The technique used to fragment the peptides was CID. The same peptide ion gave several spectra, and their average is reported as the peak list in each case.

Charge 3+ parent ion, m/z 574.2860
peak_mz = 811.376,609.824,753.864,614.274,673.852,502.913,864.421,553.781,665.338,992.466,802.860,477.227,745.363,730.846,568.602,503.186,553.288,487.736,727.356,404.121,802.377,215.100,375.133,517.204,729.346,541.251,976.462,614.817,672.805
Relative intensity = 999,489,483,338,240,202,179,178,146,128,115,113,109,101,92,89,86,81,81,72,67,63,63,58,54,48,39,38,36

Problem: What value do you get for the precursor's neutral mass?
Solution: 1719.836 Da, the result of (m/z minus 1.00728) times 3.

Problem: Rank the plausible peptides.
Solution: VDC(cam)QLLQHLHSENK (confidence 99%)

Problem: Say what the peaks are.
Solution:
811.376	y13++
609.824	y10++
753.864	y12++
614.274	y5
673.852	y11++
502.913	y12+++
864.421	y7
665.338	y11-NH3++
992.466	y8
802.860	y13-NH3++
477.227	y4
745.363	y12-NH3++
730.846	b12++
568.602	prec-NH3+++
503.186	b4
553.288	y9++
487.736	y8-H2O++
727.356	y6
404.121	DC(cam)Q internal
802.377	y13-H2O++
215.100	b2
375.133	b3
517.204	DC(cam)QL internal
729.346	b6
541.251	y13+++
976.462	b8-H2O